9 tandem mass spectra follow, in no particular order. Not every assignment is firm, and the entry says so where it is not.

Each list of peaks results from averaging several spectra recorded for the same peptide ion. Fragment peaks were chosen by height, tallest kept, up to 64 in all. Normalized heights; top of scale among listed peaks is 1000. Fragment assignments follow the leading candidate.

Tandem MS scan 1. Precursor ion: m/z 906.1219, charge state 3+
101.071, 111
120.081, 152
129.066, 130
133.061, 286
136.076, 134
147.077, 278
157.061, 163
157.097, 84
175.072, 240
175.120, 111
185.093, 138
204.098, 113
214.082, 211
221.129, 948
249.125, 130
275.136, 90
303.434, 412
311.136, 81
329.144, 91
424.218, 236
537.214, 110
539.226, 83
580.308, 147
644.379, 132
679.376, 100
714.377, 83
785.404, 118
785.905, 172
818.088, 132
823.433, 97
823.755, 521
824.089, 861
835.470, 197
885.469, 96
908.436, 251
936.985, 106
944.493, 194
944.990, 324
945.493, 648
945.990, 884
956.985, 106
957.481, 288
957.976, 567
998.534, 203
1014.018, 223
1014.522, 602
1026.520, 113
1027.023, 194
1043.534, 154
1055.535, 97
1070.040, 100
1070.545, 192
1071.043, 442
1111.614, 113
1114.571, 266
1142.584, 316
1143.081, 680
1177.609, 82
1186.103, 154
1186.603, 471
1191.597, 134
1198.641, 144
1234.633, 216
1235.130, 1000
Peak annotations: [(101.071, "immonium Q"), (120.081, "immonium F"), (175.120, "y1"), (221.129, "a2"), (249.125, "b2"), (329.144, "int PSGS"), (644.379, "y5"), (785.404, "y12++"), (785.905, "y12++ iso1"), (823.433, "y21+++"), (957.481, "y15++"), (957.976, "y15++ iso1"), (998.534, "b10-H2O"), (1014.018, "y16++"), (1070.545, "y17++"), (1071.043, "y17++ iso1"), (1142.584, "y19++"), (1143.081, "y19++ iso1"), (1177.609, "y20-NH3++"), (1186.103, "y20++"), (1234.633, "y21++")]
Peptide: TFPSGSLIVNMPQRWN(deam)QDVQELR
Confidence in the match: 75%
Other candidates: TFPSGSLIVN(deam)MPQRWNQDVQELR (15%)
Localization is not certain.

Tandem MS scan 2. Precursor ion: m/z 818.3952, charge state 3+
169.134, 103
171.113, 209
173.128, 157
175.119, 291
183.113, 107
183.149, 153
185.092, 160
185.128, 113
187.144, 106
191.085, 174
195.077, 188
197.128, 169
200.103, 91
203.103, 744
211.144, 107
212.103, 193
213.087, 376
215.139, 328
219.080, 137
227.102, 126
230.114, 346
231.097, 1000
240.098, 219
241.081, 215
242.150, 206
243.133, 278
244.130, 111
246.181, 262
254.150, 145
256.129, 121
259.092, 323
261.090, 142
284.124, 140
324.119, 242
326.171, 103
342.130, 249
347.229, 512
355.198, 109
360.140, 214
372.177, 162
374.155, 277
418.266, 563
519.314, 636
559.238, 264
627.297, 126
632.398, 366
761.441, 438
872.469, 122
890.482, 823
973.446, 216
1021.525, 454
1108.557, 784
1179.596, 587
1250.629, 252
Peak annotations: [(203.103, "a2"), (212.103, "int ASA-H2O"), (213.087, "b2-H2O"), (230.114, "int ASA"), (231.097, "b2"), (244.130, "int TAA"), (246.181, "y2"), (342.130, "b3-NH3"), (347.229, "y3"), (360.140, "int EET"), (372.177, "int LEE"), (418.266, "y4"), (519.314, "y5"), (632.398, "y6"), (872.469, "y8-NH3")]
Peptide: TEQQASALEETAASM(ox)EQLTATVK
Confidence in the match: 65%
Other candidates: TEQQAASLEETAASM(ox)EQLTATVK (25%)
More than one sequence is compatible with the scan.

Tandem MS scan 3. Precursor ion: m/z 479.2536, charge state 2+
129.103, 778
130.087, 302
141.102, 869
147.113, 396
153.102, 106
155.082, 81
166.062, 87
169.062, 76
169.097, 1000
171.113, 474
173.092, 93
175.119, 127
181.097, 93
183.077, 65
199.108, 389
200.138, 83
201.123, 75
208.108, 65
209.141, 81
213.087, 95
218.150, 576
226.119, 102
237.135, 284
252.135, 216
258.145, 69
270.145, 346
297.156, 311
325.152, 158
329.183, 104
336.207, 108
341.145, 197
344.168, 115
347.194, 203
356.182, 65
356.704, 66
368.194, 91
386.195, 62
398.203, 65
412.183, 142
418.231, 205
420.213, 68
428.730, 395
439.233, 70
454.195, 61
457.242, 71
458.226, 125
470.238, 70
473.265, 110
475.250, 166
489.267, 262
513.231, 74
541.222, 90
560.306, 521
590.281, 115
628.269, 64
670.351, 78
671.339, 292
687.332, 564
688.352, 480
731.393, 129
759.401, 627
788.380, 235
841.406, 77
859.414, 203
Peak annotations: [(129.103, "y1-H2O"), (130.087, "y1-NH3"), (141.102, "int PA-CO"), (147.113, "y1"), (169.097, "int PA"), (171.113, "a2"), (181.097, "b2-H2O"), (199.108, "b2"), (200.138, "y2-H2O"), (201.123, "y2-NH3"), (218.150, "y2"), (252.135, "b3-H2O"), (270.145, "b3"), (297.156, "int PAQ"), (329.183, "y3-H2O"), (347.194, "y3"), (368.194, "int PAQA"), (398.203, "b4"), (418.231, "y4"), (420.213, "y9-NH3++"), (428.730, "y9++"), (439.233, "int PAQAA"), (489.267, "y5"), (560.306, "y6"), (670.351, "y7-H2O"), (671.339, "y7-NH3"), (759.401, "y8")]
Peptide: TPAQAAAEAK
Confidence in the match: 99%
Other candidates: -
Modified residues: none

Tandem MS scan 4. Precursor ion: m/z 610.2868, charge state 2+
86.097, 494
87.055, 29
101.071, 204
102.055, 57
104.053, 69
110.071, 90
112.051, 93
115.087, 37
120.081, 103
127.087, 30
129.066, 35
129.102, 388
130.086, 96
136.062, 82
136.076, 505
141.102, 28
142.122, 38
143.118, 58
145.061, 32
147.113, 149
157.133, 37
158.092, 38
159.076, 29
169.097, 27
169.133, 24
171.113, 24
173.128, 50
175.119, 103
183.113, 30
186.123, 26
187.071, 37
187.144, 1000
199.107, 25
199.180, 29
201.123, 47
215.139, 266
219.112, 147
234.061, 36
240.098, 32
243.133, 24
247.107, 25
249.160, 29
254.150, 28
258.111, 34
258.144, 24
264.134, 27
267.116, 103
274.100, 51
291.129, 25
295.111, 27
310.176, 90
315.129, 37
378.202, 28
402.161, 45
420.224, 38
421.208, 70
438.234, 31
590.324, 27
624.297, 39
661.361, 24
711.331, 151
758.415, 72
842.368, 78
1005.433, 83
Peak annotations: [(86.097, "immonium L/I"), (101.071, "immonium Q"), (102.055, "immonium E"), (104.053, "immonium M"), (129.102, "y1-H2O"), (130.086, "y1-NH3"), (136.076, "immonium Y"), (145.061, "int SG"), (147.113, "y1"), (159.076, "int GE-CO"), (187.071, "int GE"), (187.144, "a2"), (215.139, "b2"), (240.098, "int EQ-H2O"), (258.111, "int EQ"), (267.116, "int YM-CO"), (274.100, "int SGE"), (295.111, "int YM"), (310.176, "y2"), (315.129, "int GEQ"), (378.202, "b3"), (402.161, "int SGEQ"), (420.224, "y3-H2O"), (421.208, "y3-NH3"), (438.234, "y3"), (624.297, "y5"), (711.331, "y6"), (842.368, "y7"), (1005.433, "y8")]
Peptide: TLYMSGEQYK
Confidence in the match: 99%
Other candidates: -
Modified residues: none

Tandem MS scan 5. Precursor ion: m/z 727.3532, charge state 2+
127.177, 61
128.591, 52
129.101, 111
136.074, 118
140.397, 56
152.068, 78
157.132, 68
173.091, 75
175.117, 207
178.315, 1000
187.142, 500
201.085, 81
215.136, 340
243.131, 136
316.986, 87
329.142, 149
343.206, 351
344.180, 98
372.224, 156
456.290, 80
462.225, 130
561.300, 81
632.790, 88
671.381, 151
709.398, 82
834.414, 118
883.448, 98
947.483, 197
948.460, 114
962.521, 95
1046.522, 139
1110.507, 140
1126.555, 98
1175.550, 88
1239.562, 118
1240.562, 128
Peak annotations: [(136.074, "immonium Y"), (175.117, "y1"), (187.142, "a2"), (215.136, "b2"), (243.131, "int LE"), (343.206, "y3"), (344.180, "b3"), (456.290, "y4"), (671.381, "y6"), (883.448, "y8-CH4SO"), (1046.522, "y9-CH4SO"), (1110.507, "y9"), (1175.550, "y10-CH4SO"), (1239.562, "y10"), (1240.562, "y10 iso1")]
Peptide: TLEYEM(ox)SQLPAR
Confidence in the match: 99%
Other candidates: -
Modified residues: oxidation on M6

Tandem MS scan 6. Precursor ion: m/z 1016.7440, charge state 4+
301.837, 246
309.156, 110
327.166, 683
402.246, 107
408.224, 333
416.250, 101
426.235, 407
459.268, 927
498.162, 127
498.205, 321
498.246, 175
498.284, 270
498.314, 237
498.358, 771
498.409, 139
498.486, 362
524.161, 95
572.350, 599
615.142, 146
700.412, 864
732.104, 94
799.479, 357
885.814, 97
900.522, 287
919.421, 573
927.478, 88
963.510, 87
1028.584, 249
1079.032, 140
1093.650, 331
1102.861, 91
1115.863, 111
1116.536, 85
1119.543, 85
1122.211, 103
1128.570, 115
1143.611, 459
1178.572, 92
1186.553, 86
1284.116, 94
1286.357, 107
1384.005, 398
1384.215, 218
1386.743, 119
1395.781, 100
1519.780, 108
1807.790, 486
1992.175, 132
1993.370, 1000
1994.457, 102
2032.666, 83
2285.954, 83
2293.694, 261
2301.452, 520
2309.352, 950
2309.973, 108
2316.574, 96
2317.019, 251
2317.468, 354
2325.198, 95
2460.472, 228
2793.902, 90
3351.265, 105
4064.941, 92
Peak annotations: [(402.246, "y3"), (459.268, "y4"), (572.350, "y5"), (700.412, "y6"), (799.479, "y7"), (900.522, "y8"), (1028.584, "y9"), (1143.611, "y10"), (1386.743, "y13")]
Peptide: TTPTTVNGGTVH(ph)FKGEVVNAAC(cam)AVDAGSVDQTVQLGQVR
Confidence in the match: 60%
Other candidates: -

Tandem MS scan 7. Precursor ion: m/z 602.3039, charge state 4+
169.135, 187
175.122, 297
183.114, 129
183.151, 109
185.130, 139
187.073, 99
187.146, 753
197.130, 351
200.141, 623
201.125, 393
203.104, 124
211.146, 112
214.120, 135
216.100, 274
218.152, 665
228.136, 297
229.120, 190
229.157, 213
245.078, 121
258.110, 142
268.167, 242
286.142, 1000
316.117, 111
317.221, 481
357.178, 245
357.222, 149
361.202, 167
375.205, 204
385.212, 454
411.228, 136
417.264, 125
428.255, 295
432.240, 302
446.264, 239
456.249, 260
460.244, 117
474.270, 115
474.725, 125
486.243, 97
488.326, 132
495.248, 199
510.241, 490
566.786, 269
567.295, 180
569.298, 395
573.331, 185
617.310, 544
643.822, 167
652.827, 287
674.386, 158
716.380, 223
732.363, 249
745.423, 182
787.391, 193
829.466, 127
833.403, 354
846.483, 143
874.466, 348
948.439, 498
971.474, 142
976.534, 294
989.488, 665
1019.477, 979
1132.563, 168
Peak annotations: [(175.122, "y1"), (185.130, "int IA"), (187.073, "int AD"), (201.125, "int DI-CO"), (203.104, "b2"), (229.120, "int DI"), (245.078, "int ED"), (316.117, "int AED"), (357.222, "int ATIA"), (361.202, "y2"), (432.240, "y3"), (460.244, "b4"), (474.725, "y7++"), (486.243, "b9-H2O++"), (495.248, "b9++"), (510.241, "y8++"), (566.786, "y9++"), (567.295, "y9++ iso1"), (569.298, "y4"), (573.331, "b5"), (617.310, "y10++"), (643.822, "y11-H2O++"), (652.827, "y11++"), (674.386, "b6"), (732.363, "y5"), (745.423, "b7"), (833.403, "y6"), (874.466, "b8"), (948.439, "y7"), (971.474, "b9-H2O"), (989.488, "b9"), (1019.477, "y8"), (1132.563, "y9")]
Peptide: TTKELTAEDIATIADTYHAWR
Confidence in the match: 99%
Other candidates: -
Modified residues: none

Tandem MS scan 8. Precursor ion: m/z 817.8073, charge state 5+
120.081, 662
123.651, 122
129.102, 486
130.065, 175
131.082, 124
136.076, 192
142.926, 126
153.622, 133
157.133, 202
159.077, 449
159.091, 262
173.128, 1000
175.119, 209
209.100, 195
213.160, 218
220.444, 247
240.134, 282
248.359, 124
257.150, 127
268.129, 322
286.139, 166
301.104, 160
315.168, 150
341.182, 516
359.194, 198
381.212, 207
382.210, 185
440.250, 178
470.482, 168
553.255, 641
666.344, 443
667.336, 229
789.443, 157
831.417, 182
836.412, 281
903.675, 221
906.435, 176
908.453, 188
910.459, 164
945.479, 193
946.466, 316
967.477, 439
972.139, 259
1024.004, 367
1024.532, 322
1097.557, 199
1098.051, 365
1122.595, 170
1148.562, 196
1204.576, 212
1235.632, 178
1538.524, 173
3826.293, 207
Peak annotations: [(120.081, "immonium F"), (131.082, "a2"), (159.077, "b2"), (175.119, "y1"), (240.134, "b3-H2O"), (315.168, "int VQS"), (341.182, "b4-H2O"), (359.194, "b4"), (440.250, "b5-H2O"), (553.255, "y4"), (666.344, "y5"), (667.336, "y5 iso1"), (836.412, "y14++"), (946.466, "b18++"), (967.477, "y16++"), (1024.004, "y17++"), (1097.557, "y18++"), (1098.051, "y18++ iso1"), (1204.576, "y20++")]
Peptide: TGVTVQSSLDAIKDDFDVFIDFTRPEGTLNHLAFC(cam)R
Confidence in the match: 90%
Other candidates: -
Modified residues: carbamidomethylation on C35

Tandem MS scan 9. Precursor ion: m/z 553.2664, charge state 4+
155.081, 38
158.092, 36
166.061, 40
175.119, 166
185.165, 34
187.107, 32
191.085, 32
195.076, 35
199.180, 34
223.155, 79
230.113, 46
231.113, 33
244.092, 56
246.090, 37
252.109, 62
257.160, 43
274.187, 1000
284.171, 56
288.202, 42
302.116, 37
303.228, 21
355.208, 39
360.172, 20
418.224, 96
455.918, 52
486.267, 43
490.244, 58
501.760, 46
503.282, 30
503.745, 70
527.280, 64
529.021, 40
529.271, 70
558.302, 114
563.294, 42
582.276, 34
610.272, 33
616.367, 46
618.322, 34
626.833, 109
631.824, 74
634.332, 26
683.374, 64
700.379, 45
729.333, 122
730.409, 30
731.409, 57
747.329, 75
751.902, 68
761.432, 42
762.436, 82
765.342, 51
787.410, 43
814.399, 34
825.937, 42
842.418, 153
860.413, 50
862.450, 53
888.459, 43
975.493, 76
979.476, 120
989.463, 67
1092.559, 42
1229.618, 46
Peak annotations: [(158.092, "y1-NH3"), (175.119, "y1"), (252.109, "int NH"), (257.160, "y2-NH3"), (274.187, "y2"), (418.224, "y10+++"), (455.918, "y11+++"), (486.267, "y4"), (501.760, "y8++"), (527.280, "int C(cam)IRP"), (558.302, "y9++"), (610.272, "b5-H3PO4"), (618.322, "y10-NH3++"), (626.833, "y10++"), (634.332, "y15+++"), (683.374, "y11++"), (747.329, "b6-H3PO4"), (751.902, "y12++"), (860.413, "b7-H3PO4")]
Peptide: T(ph)QNHFHIHISC(cam)IRPDVR
Confidence in the match: 99%
Other candidates: -
Modified residues: phosphorylation on T1 and carbamidomethylation on C11

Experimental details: The sample was sourced from Escherichia coli. Fragmentation was done with HCD.